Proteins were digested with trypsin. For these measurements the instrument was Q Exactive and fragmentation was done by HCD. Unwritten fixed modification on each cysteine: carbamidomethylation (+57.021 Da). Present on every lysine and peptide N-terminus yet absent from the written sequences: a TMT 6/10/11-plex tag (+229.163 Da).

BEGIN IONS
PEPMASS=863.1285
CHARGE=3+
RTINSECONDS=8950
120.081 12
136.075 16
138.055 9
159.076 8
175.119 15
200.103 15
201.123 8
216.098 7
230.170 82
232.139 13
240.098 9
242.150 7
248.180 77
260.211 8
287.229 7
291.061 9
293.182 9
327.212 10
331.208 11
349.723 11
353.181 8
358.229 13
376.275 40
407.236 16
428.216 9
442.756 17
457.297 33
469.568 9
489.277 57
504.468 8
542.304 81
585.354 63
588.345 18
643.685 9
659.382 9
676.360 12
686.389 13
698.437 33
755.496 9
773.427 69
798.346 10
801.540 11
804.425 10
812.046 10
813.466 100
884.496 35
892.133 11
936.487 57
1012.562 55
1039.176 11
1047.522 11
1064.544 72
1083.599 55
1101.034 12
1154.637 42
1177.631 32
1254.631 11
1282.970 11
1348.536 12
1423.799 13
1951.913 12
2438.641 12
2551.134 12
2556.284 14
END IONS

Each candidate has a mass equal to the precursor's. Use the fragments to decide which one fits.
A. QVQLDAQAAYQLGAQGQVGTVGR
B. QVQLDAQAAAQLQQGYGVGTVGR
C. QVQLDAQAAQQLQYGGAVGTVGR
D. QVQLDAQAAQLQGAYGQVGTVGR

Option C.

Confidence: confident
Fragment annotation:
- imm Y, 136.075
- internal-GT, 159.076
- y1, 175.119
- internal-AQ, 200.103
- internal-TV, 201.123
- tag ion, 230.170
- y2, 232.139
- internal-QL, 242.150
- y3, 331.208
- b1, 358.229
- internal-QLDA, 428.216
- b2, 457.297
- y5, 489.277
- b3, 585.354
- y6, 588.345
- y7, 659.382
- b4, 698.437
- y9, 773.427
- b5, 813.466
- b6, 884.496
- y10, 936.487
- b7, 1012.562
- y11-NH3, 1047.522
- y11, 1064.544
- b8, 1083.599
- b9, 1154.637
- y12, 1177.631